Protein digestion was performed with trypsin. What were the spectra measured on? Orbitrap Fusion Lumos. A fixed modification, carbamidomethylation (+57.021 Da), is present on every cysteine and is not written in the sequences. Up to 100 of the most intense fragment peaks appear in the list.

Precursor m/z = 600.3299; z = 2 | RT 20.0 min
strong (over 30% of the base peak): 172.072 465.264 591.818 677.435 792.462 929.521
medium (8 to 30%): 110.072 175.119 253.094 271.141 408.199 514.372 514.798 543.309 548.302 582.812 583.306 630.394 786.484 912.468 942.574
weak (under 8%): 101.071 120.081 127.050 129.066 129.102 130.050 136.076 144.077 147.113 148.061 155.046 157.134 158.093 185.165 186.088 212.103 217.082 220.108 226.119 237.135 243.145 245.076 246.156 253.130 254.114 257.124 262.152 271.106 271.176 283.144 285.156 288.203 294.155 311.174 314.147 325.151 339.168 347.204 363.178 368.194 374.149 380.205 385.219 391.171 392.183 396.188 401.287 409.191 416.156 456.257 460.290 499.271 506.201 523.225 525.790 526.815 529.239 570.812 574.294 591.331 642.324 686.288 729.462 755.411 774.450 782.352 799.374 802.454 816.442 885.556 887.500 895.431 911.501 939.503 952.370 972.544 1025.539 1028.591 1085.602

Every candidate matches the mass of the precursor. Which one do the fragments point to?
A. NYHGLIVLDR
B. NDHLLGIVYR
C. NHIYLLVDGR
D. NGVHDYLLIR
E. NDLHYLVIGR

D. The b and y ion matches total 4 for A, 4 for B, 4 for C, 19 for D and 4 for E.

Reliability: 99%
Fragment ions: 175.119 (y1) | 288.203 (y2) | 401.287 (y3) | 514.372 (y4) | 677.435 (y5) | 792.462 (y6) | 929.521 (y7) | 465.264 (y7(2+)) | 1028.591 (y8) | 514.798 (y8(2+)) | 1085.602 (y9) | 543.309 (y9(2+)) | 172.072 (b2) | 271.141 (b3) | 408.199 (b4) | 523.225 (b5) | 686.288 (b6) | 799.374 (b7) | 1025.539 (b9) | 158.093 (y1-NH3) | 271.176 (y2-NH3) | 774.450 (y6-H2O) | 456.257 (y7-H2O(2+)) | 155.046 (b2-NH3) | 253.130 (b3-H2O) | 254.114 (b3-NH3) | 391.171 (b4-NH3) | 506.201 (b5-NH3) | 782.352 (b7-NH3) | 895.431 (b8-NH3) | 144.077 (a2) | 243.145 (a3) | 380.205 (a4) | 591.331 (precursor-H2O(2+)) | 591.818 (precursor-NH3(2+)) | 237.135 (int. VH) | 253.094 (int. HD) | 294.155 (int. GVH) | 392.183 (int. DYL) | 416.156 (int. HDY) | 529.239 (int. HDYL) | 110.072 (imm. H) | 136.076 (imm. Y)